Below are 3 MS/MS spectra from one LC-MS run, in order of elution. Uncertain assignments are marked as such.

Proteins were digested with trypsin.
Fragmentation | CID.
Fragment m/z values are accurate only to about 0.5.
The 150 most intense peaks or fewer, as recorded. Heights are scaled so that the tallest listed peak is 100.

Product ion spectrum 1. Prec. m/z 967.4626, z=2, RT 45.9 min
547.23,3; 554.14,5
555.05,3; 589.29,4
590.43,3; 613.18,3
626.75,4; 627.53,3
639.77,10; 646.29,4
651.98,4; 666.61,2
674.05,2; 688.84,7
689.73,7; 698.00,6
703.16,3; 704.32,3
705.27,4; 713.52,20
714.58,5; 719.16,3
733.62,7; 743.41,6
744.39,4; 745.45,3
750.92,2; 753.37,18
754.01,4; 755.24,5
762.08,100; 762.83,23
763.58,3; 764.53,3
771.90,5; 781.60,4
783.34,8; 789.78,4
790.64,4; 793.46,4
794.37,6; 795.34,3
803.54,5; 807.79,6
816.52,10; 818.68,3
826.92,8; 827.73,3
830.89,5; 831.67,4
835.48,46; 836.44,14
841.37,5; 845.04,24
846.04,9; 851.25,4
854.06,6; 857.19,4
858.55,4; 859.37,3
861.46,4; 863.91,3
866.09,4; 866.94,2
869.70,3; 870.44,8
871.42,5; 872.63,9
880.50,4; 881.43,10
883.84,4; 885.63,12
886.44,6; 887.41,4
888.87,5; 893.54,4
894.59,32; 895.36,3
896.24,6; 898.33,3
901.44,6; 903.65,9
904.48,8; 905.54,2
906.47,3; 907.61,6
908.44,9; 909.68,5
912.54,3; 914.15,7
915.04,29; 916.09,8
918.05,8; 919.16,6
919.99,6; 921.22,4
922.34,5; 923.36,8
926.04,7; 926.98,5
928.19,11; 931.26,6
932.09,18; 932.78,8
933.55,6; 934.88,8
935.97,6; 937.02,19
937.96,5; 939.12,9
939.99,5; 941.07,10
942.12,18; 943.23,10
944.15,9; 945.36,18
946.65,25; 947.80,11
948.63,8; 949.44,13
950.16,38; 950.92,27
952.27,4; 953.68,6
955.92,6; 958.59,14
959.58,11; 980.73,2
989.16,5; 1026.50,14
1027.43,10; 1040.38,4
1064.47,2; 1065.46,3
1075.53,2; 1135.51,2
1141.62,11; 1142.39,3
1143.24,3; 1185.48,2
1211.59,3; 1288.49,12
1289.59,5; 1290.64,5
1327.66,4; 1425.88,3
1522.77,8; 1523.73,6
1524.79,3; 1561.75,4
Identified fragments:
  589.29 y6
  713.52 y13^2+
  762.08 y14^2+
  793.46 b6
  816.52 b14^2+
  835.48 y15^2+
  908.44 b7
  958.59 p-H2O^2+
  1026.50 y10
  1027.43 y10 iso1
  1141.62 y11
  1288.49 y12 or b10
  1522.77 y14
  1523.73 y14 iso1
Candidate: TYFPHFDVSH(cam)GSAQVKG
Match confidence: tentative, 60%
Other possibilities: none

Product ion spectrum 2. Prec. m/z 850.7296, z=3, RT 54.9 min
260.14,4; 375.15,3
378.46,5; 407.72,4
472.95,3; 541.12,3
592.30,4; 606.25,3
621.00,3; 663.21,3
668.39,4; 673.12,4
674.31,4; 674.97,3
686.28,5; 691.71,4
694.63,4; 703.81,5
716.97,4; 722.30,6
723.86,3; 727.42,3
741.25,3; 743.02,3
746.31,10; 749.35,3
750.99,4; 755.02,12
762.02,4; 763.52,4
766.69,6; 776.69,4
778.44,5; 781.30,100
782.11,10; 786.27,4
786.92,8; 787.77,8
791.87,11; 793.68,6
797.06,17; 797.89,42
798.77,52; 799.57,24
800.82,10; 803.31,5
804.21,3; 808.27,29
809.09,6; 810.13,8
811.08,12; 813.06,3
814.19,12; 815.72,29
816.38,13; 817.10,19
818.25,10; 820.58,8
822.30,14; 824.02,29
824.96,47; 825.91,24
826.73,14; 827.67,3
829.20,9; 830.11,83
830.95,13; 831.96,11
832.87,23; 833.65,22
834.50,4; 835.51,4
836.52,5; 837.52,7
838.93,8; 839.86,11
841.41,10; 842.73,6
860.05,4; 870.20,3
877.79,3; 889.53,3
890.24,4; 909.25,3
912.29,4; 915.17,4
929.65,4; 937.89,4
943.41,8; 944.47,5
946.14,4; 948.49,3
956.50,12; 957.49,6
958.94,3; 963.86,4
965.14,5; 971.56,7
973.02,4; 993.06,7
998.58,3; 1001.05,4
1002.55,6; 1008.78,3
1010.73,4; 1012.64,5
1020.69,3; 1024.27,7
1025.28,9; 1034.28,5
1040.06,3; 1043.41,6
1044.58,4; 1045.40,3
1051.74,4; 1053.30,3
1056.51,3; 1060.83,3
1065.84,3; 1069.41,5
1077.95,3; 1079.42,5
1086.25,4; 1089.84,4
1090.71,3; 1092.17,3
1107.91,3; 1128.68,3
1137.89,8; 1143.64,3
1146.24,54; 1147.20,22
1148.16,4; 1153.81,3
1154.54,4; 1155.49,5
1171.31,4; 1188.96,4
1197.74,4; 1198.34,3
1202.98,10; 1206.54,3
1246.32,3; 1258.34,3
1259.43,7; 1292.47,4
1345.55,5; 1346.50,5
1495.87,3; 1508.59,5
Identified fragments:
  260.14 y2
  375.15 y3
  746.31 y12-NH3^2+ or y12-H2O^2+
  755.02 y12^2+
  798.77 y20^3+
  943.41 b8
  944.47 b8 iso1
  1056.51 y8
  1146.24 b19^2+
  1202.98 b20^2+
  1345.55 y11
  1508.59 y12
Candidate: RVSETLQEVYSSDWDGH(cam)EDLK
Match confidence: doubtful, 20%
Other possibilities: RVSETLQEVYSSD(cam)WDGHEDLK (doubtful, 10%)

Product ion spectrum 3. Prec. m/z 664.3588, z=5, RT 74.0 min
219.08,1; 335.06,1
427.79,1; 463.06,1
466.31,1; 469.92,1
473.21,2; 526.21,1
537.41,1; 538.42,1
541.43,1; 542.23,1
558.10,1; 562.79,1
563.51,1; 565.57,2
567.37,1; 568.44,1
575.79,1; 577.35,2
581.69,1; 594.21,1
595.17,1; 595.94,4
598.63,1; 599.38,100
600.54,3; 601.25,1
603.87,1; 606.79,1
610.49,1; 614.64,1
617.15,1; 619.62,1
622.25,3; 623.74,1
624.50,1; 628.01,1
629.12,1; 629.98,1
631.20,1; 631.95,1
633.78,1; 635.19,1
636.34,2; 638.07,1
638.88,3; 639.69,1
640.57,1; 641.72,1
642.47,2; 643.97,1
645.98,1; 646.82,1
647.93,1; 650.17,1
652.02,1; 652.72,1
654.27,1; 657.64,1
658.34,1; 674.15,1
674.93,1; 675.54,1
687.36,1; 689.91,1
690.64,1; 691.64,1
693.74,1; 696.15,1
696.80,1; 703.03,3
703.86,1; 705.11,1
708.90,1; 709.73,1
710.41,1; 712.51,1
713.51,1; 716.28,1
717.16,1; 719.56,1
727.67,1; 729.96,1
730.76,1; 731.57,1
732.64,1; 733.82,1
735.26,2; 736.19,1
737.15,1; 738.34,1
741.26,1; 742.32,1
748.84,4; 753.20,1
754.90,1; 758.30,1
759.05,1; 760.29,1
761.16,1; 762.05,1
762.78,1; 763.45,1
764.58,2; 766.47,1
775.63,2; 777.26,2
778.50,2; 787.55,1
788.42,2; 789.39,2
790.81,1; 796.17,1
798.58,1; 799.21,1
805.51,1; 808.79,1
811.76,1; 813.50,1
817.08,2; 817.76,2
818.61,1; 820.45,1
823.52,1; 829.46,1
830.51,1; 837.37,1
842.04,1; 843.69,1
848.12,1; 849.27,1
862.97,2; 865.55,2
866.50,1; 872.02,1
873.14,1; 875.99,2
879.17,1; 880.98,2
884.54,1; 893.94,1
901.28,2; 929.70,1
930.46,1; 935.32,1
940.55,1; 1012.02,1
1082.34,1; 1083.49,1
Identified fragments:
  638.88 b20^3+
  703.03 y12^2+
  788.42 b16^2+
  901.28 b19^2+
Candidate: KVADALANAAGHLDDLPGALSALSDLH(cam)AHKLR
Match confidence: doubtful, 10%
Other possibilities: KVADALANAAGHLDDLPGALSALSDLHAH(cam)KLR (doubtful, 10%); KVADALANAAGHLDDLPGALSALSDLHAHK(cam)LR (doubtful, 5%)